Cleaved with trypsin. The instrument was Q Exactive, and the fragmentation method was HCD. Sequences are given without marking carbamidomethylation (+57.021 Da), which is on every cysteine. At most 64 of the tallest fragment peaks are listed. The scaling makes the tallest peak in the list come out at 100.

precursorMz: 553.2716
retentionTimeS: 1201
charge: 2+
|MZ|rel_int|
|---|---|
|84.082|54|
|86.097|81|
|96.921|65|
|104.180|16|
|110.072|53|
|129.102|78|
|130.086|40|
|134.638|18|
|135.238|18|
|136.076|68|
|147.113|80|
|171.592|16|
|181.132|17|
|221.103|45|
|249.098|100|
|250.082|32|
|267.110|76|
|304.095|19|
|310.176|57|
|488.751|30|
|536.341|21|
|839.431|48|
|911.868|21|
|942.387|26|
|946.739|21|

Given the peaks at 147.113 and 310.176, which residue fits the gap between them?
The gap equals 163.063 and corresponds to tyrosine (Y), which has a residue mass of 163.063.

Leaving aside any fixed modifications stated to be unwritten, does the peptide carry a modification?
No, nothing to report.

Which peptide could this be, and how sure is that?
EHMGDILYK
Conf.: 99%

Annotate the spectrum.
| m/z | ion |
|---|---|
| 249.10 | b2-H2O |
| 86.10 | imm(L/I) |
| 147.11 | y1 |
| 129.10 | y1-H2O |
| 267.11 | b2 |
| 136.08 | imm(Y) |
| 310.18 | y2 |
| 84.08 | imm(K-NH3) |
| 110.07 | imm(H) |
| 839.43 | y7 |
| 130.09 | y1-NH3 |
| 488.75 | y8++ |
| 536.34 | y4 |
| 304.10 | int(MGD) |

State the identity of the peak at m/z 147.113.
m/z 147.113 represents y1, namely the last residue (K), charge 1+.